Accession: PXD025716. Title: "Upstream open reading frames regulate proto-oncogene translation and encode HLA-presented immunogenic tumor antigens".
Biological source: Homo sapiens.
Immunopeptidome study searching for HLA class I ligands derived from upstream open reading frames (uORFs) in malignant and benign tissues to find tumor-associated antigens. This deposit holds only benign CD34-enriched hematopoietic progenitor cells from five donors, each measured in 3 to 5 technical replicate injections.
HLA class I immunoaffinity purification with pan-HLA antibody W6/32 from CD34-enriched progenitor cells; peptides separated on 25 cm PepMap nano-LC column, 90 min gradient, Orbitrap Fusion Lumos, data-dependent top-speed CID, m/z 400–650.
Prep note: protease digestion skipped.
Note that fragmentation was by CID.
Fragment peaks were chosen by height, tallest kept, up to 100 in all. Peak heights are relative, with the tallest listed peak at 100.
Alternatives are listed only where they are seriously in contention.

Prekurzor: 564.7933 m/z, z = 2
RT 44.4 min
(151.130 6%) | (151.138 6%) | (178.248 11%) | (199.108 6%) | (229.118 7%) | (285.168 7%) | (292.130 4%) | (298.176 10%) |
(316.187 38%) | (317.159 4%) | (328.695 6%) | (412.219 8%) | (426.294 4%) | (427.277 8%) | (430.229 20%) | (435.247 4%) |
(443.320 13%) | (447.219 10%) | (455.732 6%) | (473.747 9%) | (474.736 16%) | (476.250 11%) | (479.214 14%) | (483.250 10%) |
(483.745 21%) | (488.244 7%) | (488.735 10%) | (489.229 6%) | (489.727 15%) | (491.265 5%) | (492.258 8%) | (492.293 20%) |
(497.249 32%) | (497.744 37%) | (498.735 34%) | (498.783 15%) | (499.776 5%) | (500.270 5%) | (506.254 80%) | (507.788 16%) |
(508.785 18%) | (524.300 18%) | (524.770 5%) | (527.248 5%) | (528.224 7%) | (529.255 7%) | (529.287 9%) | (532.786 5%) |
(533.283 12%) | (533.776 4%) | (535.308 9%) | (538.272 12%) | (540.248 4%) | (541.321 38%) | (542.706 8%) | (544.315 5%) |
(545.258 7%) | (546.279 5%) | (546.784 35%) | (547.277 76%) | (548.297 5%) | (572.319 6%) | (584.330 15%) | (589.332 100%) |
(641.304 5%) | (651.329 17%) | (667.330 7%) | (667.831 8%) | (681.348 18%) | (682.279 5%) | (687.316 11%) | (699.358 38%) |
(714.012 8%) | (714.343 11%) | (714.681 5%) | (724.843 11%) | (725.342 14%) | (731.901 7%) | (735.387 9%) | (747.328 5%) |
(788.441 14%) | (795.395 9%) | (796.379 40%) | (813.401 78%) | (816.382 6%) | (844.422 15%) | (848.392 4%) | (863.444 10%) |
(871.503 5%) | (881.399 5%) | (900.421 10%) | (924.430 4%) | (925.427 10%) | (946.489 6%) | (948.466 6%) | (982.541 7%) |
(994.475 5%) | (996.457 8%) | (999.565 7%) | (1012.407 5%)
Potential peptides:
* QRWIDNPTV, 99%
Mods: none; Elemental formula: C50H77N15O15; Calculated monoisotopic mass: 1127.5724 Da; Precursor mass error: -0.3 ppm; Intensity explained: 34%; Backbone bonds with an ion: 6 of 8; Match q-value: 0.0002; From protein: Vinculin (VCL, P18206); Position in protein: 501-509; Taxon: Homo sapiens; Observed mass: 1127.572 Da
Matched peaks: {"b8^2": 506.254, "b6": 813.401, "b6-NH3": 796.379, "y3": 316.187, "b5": 699.358, "b8-NH3^2": 497.744, "b8-H2O^2": 497.249, "y4": 430.229, "b5-H2O": 681.348, "b4": 584.330, "y7": 844.422, "y3-H2O": 298.176, "b7-NH3^2": 447.219, "b6-H2O": 795.395, "y4-H2O": 412.219, "b2": 285.168, "y5": 545.258, "b7^2": 455.732, "b8-NH3": 994.475, "y5-H2O": 527.248}